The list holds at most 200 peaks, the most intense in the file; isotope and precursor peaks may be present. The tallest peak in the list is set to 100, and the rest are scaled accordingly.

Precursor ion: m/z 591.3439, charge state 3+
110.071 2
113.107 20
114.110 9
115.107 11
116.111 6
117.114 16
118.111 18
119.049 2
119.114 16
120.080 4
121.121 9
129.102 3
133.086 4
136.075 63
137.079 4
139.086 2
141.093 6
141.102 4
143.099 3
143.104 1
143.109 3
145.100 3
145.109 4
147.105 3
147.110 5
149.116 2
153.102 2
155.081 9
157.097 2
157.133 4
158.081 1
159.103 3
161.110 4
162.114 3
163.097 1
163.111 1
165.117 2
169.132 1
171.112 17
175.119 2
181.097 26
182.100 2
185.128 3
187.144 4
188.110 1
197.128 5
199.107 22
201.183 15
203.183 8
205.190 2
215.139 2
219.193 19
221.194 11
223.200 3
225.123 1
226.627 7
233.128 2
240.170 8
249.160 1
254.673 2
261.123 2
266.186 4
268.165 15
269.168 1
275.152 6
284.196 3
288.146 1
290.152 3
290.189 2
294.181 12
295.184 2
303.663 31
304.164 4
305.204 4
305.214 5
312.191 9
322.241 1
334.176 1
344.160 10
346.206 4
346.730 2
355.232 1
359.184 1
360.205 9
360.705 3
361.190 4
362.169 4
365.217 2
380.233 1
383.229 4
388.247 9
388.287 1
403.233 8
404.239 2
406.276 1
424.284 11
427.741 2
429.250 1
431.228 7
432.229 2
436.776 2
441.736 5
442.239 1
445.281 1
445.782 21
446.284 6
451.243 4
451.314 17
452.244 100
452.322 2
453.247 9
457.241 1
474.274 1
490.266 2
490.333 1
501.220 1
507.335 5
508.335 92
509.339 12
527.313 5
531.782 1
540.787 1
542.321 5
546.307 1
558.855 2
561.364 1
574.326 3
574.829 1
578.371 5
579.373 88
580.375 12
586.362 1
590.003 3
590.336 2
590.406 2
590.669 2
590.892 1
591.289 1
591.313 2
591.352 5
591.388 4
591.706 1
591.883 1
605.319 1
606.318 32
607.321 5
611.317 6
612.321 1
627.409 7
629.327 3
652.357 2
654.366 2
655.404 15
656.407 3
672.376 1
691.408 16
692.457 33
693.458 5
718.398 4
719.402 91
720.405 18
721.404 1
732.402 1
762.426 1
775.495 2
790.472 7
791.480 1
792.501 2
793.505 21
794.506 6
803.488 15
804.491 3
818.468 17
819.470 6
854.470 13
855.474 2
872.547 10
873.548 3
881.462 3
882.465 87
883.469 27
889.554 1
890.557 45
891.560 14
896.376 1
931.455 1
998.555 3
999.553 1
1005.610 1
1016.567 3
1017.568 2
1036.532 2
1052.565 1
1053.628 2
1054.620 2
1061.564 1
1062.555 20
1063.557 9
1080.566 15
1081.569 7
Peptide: [iTRAQ8plex]-M[Oxidation]PGLYPTLAGK[iTRAQ8plex]
Estimated confidence: almost certain
Runners-up: none
Precursor mass error: -3.7 ppm | Bond coverage: 9 of 10 | Protein's organism: Phaeodactylum tricornutum | Order not fixed by the main ion series: P2-G3
Peak identities:
451.31  y1 +K[iTRAQ8plex]
508.34  y2 +G
254.67  y2++
579.37  y3 +A
290.19  y3++
692.46  y4 +L
346.73  y4++
793.51  y5 +T
890.56  y6 +P
445.78  y6++
1053.63  y7 +Y
527.31  y7++
452.24  b1 +[iTRAQ8plex]-M[Oxidation]
606.32  b3 +PG
719.40  b4 +L
882.47  b5 +Y
1080.57  b7 +PT
490.33  y2-H2O
561.36  y3-H2O
775.50  y5-H2O
388.25  y5-H2O++
872.55  y6-H2O
436.78  y6-H2O++
542.32  b3-CH4SO
655.40  b4-CH4SO
818.47  b5-CH4SO
1016.57  b7-CH4SO
1062.56  b7-H2O
691.41  a4
854.47  a5
1052.57  a7
155.08  int PG
157.13  int LA-CO
171.11  int GL
181.10  int PT-H2O
185.13  int LA
187.14  int TL-CO
197.13  int TL-H2O
199.11  int PT
215.14  int TL
233.13  int YP-CO
261.12  int YP
268.17  int PGL
294.18  int PTL-H2O
312.19  int PTL
334.18  int GLY
344.16  int YPT-H2O
362.17  int YPT
383.23  int PTLA
431.23  int PGLY
629.33  int PGLYPT
136.08  Y immonium
305.21  cleaved tag
113.11  reporter
114.11  reporter
115.11  reporter
116.11  reporter
117.11  reporter
118.11  reporter
119.11  reporter
121.12  reporter
137.08  Y immonium isotope
182.10  int PT-H2O isotope
269.17  int PGL isotope
295.18  int PTL-H2O isotope
432.23  int PGLY isotope
446.28  y6++ isotope
452.32  y1 isotope
453.25  b1 isotope
509.34  y2 isotope
580.38  y3 isotope
607.32  b3 isotope
656.41  b4-CH4SO isotope
693.46  y4 isotope
720.41  b4 isotope
721.40  b4 2nd isotope
794.51  y5 isotope
819.47  b5-CH4SO isotope
855.47  a5 isotope
873.55  y6-H2O isotope
883.47  b5 isotope
891.56  y6 isotope
1017.57  b7-CH4SO isotope
1054.62  y7 isotope
1063.56  b7-H2O isotope
1081.57  b7 isotope

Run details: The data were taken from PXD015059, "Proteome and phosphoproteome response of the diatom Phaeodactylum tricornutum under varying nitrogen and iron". In terms of species, the sample is from Phaeodactylum tricornutum. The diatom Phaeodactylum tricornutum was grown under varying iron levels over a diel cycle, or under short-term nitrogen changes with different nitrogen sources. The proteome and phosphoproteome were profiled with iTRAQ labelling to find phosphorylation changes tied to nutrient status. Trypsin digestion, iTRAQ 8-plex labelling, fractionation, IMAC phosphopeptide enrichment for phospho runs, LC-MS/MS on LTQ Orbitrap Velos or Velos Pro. Sample conditions: material: cells; fraction: fraction 4. Mass spectrometer: LTQ Orbitrap Velos.